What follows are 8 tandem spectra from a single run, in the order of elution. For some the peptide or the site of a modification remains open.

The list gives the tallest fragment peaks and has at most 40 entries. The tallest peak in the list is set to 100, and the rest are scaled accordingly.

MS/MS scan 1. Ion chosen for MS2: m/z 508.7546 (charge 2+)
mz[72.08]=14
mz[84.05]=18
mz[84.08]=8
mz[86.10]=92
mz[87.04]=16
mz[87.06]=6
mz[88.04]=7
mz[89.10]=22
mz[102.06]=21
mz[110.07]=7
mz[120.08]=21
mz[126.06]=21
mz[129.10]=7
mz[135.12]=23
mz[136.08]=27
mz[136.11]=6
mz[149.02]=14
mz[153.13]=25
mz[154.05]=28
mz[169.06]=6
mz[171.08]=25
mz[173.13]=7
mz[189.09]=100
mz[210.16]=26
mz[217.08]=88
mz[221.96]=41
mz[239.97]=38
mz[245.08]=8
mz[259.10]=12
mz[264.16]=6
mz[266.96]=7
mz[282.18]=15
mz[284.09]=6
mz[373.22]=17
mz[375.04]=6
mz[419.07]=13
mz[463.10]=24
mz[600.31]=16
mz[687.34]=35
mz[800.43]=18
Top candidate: SELSGNFEK(+6)
Match confidence: almost certain
Matched peaks:
mz[72.08]=14 ?
mz[84.05]=18 immonium E-H2O
mz[84.08]=8 ?
mz[86.10]=92 immonium L/I
mz[87.04]=16 ?
mz[87.06]=6 immonium N
mz[88.04]=7 ?
mz[89.10]=22 ?
mz[102.06]=21 immonium E
mz[110.07]=7 ?
mz[120.08]=21 immonium F
mz[126.06]=21 ?
mz[129.10]=7 ?
mz[135.12]=23 y1-H2O+
mz[136.08]=27 ?
mz[136.11]=6 y1-NH3+
mz[149.02]=14 ?
mz[153.13]=25 y1+
mz[154.05]=28 ?
mz[169.06]=6 ?
mz[171.08]=25 ?
mz[173.13]=7 ?
mz[189.09]=100 a2+
mz[210.16]=26 ?
mz[217.08]=88 b2+
mz[221.96]=41 ?
mz[239.97]=38 ?
mz[245.08]=8 ?
mz[259.10]=12 int. SGN
mz[264.16]=6 y2-H2O+
mz[266.96]=7 ?
mz[282.18]=15 y2+
mz[284.09]=6 ?
mz[373.22]=17 ?
mz[375.04]=6 ?
mz[419.07]=13 ?
mz[463.10]=24 ?
mz[600.31]=16 y5+
mz[687.34]=35 y6+
mz[800.43]=18 y7+

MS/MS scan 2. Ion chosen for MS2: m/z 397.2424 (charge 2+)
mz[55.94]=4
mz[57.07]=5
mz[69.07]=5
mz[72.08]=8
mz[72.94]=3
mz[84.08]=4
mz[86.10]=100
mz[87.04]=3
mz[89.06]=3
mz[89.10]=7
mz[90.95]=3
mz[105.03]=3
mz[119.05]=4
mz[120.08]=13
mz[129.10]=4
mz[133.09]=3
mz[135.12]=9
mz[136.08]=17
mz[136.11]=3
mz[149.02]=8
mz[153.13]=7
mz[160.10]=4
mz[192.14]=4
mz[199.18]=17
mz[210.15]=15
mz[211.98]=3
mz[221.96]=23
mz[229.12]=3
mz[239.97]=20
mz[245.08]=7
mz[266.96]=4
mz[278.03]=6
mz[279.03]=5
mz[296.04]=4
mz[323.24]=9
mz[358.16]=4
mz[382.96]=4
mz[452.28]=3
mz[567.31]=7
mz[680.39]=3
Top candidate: LDEILGK(+6)
Match confidence: highly likely
Matched peaks:
mz[55.94]=4 ?
mz[57.07]=5 ?
mz[69.07]=5 ?
mz[72.08]=8 ?
mz[72.94]=3 ?
mz[84.08]=4 ?
mz[86.10]=100 immonium L/I
mz[87.04]=3 ?
mz[89.06]=3 ?
mz[89.10]=7 ?
mz[90.95]=3 ?
mz[105.03]=3 ?
mz[119.05]=4 ?
mz[120.08]=13 ?
mz[129.10]=4 ?
mz[133.09]=3 ?
mz[135.12]=9 y1-H2O+
mz[136.08]=17 ?
mz[136.11]=3 y1-NH3+
mz[149.02]=8 ?
mz[153.13]=7 y1+
mz[160.10]=4 ?
mz[192.14]=4 y2-H2O+
mz[199.18]=17 ?
mz[210.15]=15 y2+
mz[211.98]=3 ?
mz[221.96]=23 ?
mz[229.12]=3 b2+
mz[239.97]=20 ?
mz[245.08]=7 ?
mz[266.96]=4 ?
mz[278.03]=6 ?
mz[279.03]=5 ?
mz[296.04]=4 ?
mz[323.24]=9 y3+
mz[358.16]=4 b3+
mz[382.96]=4 ?
mz[452.28]=3 ?
mz[567.31]=7 ?
mz[680.39]=3 ?

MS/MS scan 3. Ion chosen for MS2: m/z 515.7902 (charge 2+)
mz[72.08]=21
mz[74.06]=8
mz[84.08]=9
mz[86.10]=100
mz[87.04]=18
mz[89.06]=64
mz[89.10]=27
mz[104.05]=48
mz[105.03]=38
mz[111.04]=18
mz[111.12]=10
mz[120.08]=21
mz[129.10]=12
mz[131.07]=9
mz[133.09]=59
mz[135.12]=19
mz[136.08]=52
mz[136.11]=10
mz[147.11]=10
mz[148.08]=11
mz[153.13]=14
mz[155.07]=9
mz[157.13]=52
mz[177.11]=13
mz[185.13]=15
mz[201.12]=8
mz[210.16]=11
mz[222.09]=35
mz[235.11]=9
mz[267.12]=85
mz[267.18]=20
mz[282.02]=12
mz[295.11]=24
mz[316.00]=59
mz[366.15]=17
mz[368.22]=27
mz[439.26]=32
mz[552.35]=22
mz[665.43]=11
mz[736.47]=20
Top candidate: M(ox)FAIATINK(+6)
Match confidence: almost certain
Matched peaks:
mz[72.08]=21 ?
mz[74.06]=8 immonium T
mz[84.08]=9 ?
mz[86.10]=100 immonium L/I
mz[87.04]=18 ?
mz[89.06]=64 ?
mz[89.10]=27 ?
mz[104.05]=48 immonium M
mz[105.03]=38 ?
mz[111.04]=18 ?
mz[111.12]=10 ?
mz[120.08]=21 immonium F
mz[129.10]=12 ?
mz[131.07]=9 ?
mz[133.09]=59 ?
mz[135.12]=19 y1-H2O+
mz[136.08]=52 ?
mz[136.11]=10 y1-NH3+
mz[147.11]=10 ?
mz[148.08]=11 ?
mz[153.13]=14 y1+
mz[155.07]=9 ?
mz[157.13]=52 ?
mz[177.11]=13 ?
mz[185.13]=15 ?
mz[201.12]=8 ?
mz[210.16]=11 ?
mz[222.09]=35 ?
mz[235.11]=9 ?
mz[267.12]=85 a2+
mz[267.18]=20 y2+
mz[282.02]=12 ?
mz[295.11]=24 b2+
mz[316.00]=59 ?
mz[366.15]=17 b3+
mz[368.22]=27 ?
mz[439.26]=32 ?
mz[552.35]=22 y5+
mz[665.43]=11 y6+
mz[736.47]=20 y7+

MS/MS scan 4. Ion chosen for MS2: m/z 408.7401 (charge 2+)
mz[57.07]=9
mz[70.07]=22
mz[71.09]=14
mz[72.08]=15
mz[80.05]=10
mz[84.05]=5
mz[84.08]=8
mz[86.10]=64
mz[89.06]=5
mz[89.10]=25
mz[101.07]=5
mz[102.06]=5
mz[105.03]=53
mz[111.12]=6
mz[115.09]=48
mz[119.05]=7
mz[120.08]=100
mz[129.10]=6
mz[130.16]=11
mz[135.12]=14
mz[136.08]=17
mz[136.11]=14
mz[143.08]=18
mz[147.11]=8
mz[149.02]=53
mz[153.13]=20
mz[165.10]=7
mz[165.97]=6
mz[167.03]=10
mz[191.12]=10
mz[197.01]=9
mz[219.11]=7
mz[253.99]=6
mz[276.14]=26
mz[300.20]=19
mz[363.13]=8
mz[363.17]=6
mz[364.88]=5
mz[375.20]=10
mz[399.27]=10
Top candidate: AAFQVFK(+6)
Match confidence: about even
Matched peaks:
mz[57.07]=9 ?
mz[70.07]=22 ?
mz[71.09]=14 ?
mz[72.08]=15 immonium V
mz[80.05]=10 ?
mz[84.05]=5 immonium Q-NH3
mz[84.08]=8 ?
mz[86.10]=64 ?
mz[89.06]=5 ?
mz[89.10]=25 ?
mz[101.07]=5 immonium Q
mz[102.06]=5 ?
mz[105.03]=53 ?
mz[111.12]=6 ?
mz[115.09]=48 a2+
mz[119.05]=7 ?
mz[120.08]=100 immonium F
mz[129.10]=6 ?
mz[130.16]=11 ?
mz[135.12]=14 y1-H2O+
mz[136.08]=17 ?
mz[136.11]=14 y1-NH3+
mz[143.08]=18 b2+
mz[147.11]=8 ?
mz[149.02]=53 ?
mz[153.13]=20 y1+
mz[165.10]=7 ?
mz[165.97]=6 ?
mz[167.03]=10 ?
mz[191.12]=10 ?
mz[197.01]=9 ?
mz[219.11]=7 ?
mz[253.99]=6 ?
mz[276.14]=26 ?
mz[300.20]=19 y2+
mz[363.13]=8 ?
mz[363.17]=6 ?
mz[364.88]=5 ?
mz[375.20]=10 int. FQV
mz[399.27]=10 y3+

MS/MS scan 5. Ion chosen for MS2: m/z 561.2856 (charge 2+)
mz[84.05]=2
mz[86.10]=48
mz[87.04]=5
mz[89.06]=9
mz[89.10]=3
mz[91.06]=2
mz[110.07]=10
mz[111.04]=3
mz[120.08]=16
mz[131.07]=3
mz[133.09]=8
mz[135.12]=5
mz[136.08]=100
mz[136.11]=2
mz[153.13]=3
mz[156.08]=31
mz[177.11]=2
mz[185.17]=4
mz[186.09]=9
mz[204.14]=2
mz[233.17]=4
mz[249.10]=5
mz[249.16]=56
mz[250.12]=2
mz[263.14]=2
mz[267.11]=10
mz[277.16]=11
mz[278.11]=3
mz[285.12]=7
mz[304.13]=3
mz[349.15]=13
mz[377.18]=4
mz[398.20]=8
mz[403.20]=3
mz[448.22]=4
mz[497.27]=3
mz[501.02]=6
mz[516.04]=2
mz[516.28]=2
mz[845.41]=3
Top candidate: YIANYVLEH
Match confidence: almost certain
Matched peaks:
mz[84.05]=2 immonium E-H2O
mz[86.10]=48 immonium L/I
mz[87.04]=5 ?
mz[89.06]=9 ?
mz[89.10]=3 ?
mz[91.06]=2 ?
mz[110.07]=10 immonium H
mz[111.04]=3 ?
mz[120.08]=16 ?
mz[131.07]=3 ?
mz[133.09]=8 ?
mz[135.12]=5 ?
mz[136.08]=100 immonium Y
mz[136.11]=2 ?
mz[153.13]=3 ?
mz[156.08]=31 y1+
mz[177.11]=2 ?
mz[185.17]=4 ?
mz[186.09]=9 int. AN
mz[204.14]=2 ?
mz[233.17]=4 ?
mz[249.10]=5 ?
mz[249.16]=56 a2+
mz[250.12]=2 int. NY-CO
mz[263.14]=2 int. YV
mz[267.11]=10 y2-H2O+
mz[277.16]=11 b2+
mz[278.11]=3 int. NY
mz[285.12]=7 y2+
mz[304.13]=3 ?
mz[349.15]=13 int. ANY
mz[377.18]=4 int. NYV
mz[398.20]=8 y3+
mz[403.20]=3 ?
mz[448.22]=4 int. ANYV
mz[497.27]=3 y4+
mz[501.02]=6 ?
mz[516.04]=2 ?
mz[516.28]=2 ?
mz[845.41]=3 ?

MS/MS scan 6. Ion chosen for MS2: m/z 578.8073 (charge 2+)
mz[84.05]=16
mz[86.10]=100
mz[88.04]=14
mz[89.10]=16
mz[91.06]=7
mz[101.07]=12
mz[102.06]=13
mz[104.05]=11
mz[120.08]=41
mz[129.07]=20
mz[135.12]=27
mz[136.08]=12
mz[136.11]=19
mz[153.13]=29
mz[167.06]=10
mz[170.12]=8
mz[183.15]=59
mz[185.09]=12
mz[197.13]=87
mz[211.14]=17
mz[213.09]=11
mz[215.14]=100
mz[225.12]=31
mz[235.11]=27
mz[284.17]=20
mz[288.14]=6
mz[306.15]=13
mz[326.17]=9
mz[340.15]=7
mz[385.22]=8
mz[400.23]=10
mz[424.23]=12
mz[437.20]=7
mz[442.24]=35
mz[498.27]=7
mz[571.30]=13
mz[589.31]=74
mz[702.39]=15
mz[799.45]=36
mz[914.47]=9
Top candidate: EIDPIFGTMK(+6)
Match confidence: almost certain
Matched peaks:
mz[84.05]=16 immonium E-H2O
mz[86.10]=100 immonium L/I
mz[88.04]=14 immonium D
mz[89.10]=16 ?
mz[91.06]=7 ?
mz[101.07]=12 ?
mz[102.06]=13 a1+
mz[104.05]=11 immonium M
mz[120.08]=41 immonium F
mz[129.07]=20 ?
mz[135.12]=27 y1-H2O+
mz[136.08]=12 ?
mz[136.11]=19 y1-NH3+
mz[153.13]=29 y1+
mz[167.06]=10 ?
mz[170.12]=8 ?
mz[183.15]=59 int. PI-CO
mz[185.09]=12 int. DP-CO
mz[197.13]=87 ?
mz[211.14]=17 int. PI
mz[213.09]=11 int. DP
mz[215.14]=100 a2+
mz[225.12]=31 b2-H2O+
mz[235.11]=27 ?
mz[284.17]=20 y2+
mz[288.14]=6 int. FGT-H2O
mz[306.15]=13 int. FGT
mz[326.17]=9 int. IDP
mz[340.15]=7 b3-H2O+
mz[385.22]=8 y3+
mz[400.23]=10 y7++
mz[424.23]=12 y4-H2O+
mz[437.20]=7 b4-H2O+
mz[442.24]=35 y4+
mz[498.27]=7 ?
mz[571.30]=13 y5-H2O+
mz[589.31]=74 y5+
mz[702.39]=15 y6+
mz[799.45]=36 y7+
mz[914.47]=9 y8+

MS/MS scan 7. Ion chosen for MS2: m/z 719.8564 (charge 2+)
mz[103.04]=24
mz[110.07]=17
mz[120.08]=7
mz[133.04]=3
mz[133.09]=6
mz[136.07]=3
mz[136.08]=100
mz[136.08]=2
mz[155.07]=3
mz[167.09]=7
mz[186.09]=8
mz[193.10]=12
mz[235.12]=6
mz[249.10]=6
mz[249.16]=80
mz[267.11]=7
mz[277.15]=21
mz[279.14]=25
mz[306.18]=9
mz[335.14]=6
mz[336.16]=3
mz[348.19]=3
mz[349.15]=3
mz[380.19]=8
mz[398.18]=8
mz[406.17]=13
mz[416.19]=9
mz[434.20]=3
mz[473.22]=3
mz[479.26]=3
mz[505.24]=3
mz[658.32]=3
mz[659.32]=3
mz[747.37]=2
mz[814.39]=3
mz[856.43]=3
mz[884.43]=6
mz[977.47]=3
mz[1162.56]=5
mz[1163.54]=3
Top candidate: YIANYVLE(cam)HPY
Match confidence: less likely
Alternative assignments: YIANYVLEH(cam)PY [less likely]
The fragments leave the site open.
Matched peaks (top candidate):
mz[103.04]=24 ?
mz[110.07]=17 immonium H
mz[120.08]=7 ?
mz[133.04]=3 ?
mz[133.09]=6 ?
mz[136.07]=3 ?
mz[136.08]=100 immonium Y
mz[136.08]=2 ?
mz[155.07]=3 ?
mz[167.09]=7 ?
mz[186.09]=8 int. AN
mz[193.10]=12 ?
mz[235.12]=6 int. HP
mz[249.10]=6 ?
mz[249.16]=80 a2+
mz[267.11]=7 ?
mz[277.15]=21 b2+
mz[279.14]=25 y2+
mz[306.18]=9 ?
mz[335.14]=6 ?
mz[336.16]=3 ?
mz[348.19]=3 b3+
mz[349.15]=3 int. ANY
mz[380.19]=8 ?
mz[398.18]=8 y3-H2O+
mz[406.17]=13 ?
mz[416.19]=9 y3+
mz[434.20]=3 ?
mz[473.22]=3 ?
mz[479.26]=3 ?
mz[505.24]=3 ?
mz[658.32]=3 ?
mz[659.32]=3 ?
mz[747.37]=2 ?
mz[814.39]=3 ?
mz[856.43]=3 ?
mz[884.43]=6 ?
mz[977.47]=3 y7+
mz[1162.56]=5 y9+
mz[1163.54]=3 ?

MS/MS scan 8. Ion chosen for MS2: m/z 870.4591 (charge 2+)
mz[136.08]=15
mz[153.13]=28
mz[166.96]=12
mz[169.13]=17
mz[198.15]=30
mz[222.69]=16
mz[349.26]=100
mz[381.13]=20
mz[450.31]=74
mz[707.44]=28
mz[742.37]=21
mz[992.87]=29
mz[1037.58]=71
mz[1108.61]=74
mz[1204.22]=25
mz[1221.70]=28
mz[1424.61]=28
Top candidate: LGSTC(cam)LASGWGSITPVK(+6)
Match confidence: highly likely
Matched peaks:
mz[136.08]=15 ?
mz[153.13]=28 y1+
mz[166.96]=12 ?
mz[169.13]=17 ?
mz[198.15]=30 ?
mz[222.69]=16 ?
mz[349.26]=100 y3+
mz[381.13]=20 ?
mz[450.31]=74 y4+
mz[707.44]=28 y7+
mz[742.37]=21 ?
mz[992.87]=29 ?
mz[1037.58]=71 y10+
mz[1108.61]=74 y11+
mz[1204.22]=25 ?
mz[1221.70]=28 y12+
mz[1424.61]=28 ?

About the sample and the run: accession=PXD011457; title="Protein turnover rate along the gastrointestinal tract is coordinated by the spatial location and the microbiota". Sample species: Mus musculus. Epithelial cells were lysed in boiling SDS buffer, digested with LysC by FASP and fractionated by SAX into pH fractions. Mucus samples were prepared by FASP with guanidinium chloride. Analysis was by nanoLC-MS/MS on a Q Exactive. The experiment used HCD for fragmentation.